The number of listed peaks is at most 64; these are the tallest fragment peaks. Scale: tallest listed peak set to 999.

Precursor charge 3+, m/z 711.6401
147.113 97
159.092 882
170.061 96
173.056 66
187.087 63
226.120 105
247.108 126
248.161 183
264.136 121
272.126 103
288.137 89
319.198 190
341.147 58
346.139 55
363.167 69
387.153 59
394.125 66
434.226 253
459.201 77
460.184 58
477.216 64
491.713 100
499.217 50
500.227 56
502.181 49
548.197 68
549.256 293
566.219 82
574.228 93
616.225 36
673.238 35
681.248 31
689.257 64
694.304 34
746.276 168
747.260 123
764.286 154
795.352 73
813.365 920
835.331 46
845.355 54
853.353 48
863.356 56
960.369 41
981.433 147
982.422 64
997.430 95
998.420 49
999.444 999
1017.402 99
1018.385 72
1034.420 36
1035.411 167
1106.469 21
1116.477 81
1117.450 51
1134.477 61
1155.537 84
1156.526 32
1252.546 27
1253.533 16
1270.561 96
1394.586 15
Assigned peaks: y1 at 147.113; immonium W at 159.092; internal N(deam)G at 173.056; y2 at 248.161; a2 at 264.136; internal N(deam)GV at 272.126; internal WT at 288.137; y3 at 319.198; b3-NH3 at 346.139; b3 at 363.167; internal DN(deam)GV at 387.153; internal YDD at 394.125; y4 at 434.226; b4-H2O at 459.201; b4-NH3 at 460.184; b4 at 477.216; y8-NH3++ at 491.713; y8++ at 500.227; y5 at 549.256; b5-H2O at 574.228; b6-H2O at 689.257; y6-H2O at 694.304; b7-H2O at 746.276; b7-NH3 at 747.260; b7 at 764.286; y7-H2O at 795.352; y7 at 813.365; b8 at 863.356; b9-H2O at 960.369; y8-H2O at 981.433; y8-NH3 at 982.422; y8 at 999.444; b10-H2O at 1017.402; b10-NH3 at 1018.385; b10 at 1035.411; b11-NH3 at 1117.450; b11 at 1134.477; y10 at 1155.537; y11-H2O at 1252.546; y11-NH3 at 1253.533; y11 at 1270.561
Hits:
1. QYANDN(deam)GVDGVWTYDDATK: 0.95
Mods: deamidation on N6; Elemental formula: C92H129N23O36; Precursor mass error: +0.7 ppm; Matched intensity: 84%; Bonds covered: 13 of 18; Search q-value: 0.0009; Organism: Streptococcus sp.; Measured neutral mass: 2131.898 Da

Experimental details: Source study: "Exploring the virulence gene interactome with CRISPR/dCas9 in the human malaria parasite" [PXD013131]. The sample is from Plasmodium falciparum 3D7. Experimental condition: strain: 3D7. Proteolytic enzyme: trypsin. Mass spectrometer: Q Exactive HF-X. Fragmentation method: HCD.